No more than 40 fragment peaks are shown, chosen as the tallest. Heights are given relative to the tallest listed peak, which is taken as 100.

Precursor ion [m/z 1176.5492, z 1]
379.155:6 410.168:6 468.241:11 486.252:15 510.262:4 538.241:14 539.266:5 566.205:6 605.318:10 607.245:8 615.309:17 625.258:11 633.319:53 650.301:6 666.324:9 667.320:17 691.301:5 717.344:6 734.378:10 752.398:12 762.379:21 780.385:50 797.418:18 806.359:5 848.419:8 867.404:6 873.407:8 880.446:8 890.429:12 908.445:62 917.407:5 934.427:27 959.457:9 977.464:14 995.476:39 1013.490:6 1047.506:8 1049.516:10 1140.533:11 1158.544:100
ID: ELKDFFQSY (99%)
Mods: none; Elemental formula: C56H77N11O17; Monoisotopic mass: 1175.5499 Da; Share of listed intensity explained: 73%; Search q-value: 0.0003; Protein match: Ras GTPase-activating protein-binding protein 1 (G3BP1, Q13283); Species: Homo sapiens; Measured neutral mass: 1175.542 Da
Peak labels: 691.301: y5, 934.427: y7, 1047.506: y8, 486.252: b4, 633.319: b5, 780.385: b6, 908.445: b7, 995.476: b8, 379.155: y3-H2O, 468.241: b4-H2O, 615.309: b5-H2O, 762.379: b6-H2O, 890.429: b7-H2O, 977.464: b8-H2O, 605.318: a5, 752.398: a6, 880.446: a7, 1158.544: p-H2O, 410.168: int. DFF

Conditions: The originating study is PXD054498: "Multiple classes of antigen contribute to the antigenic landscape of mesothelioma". Organism: Homo sapiens. Digestion protocol: none (no protease). Data were collected on Bruker Daltonics timsTOF series.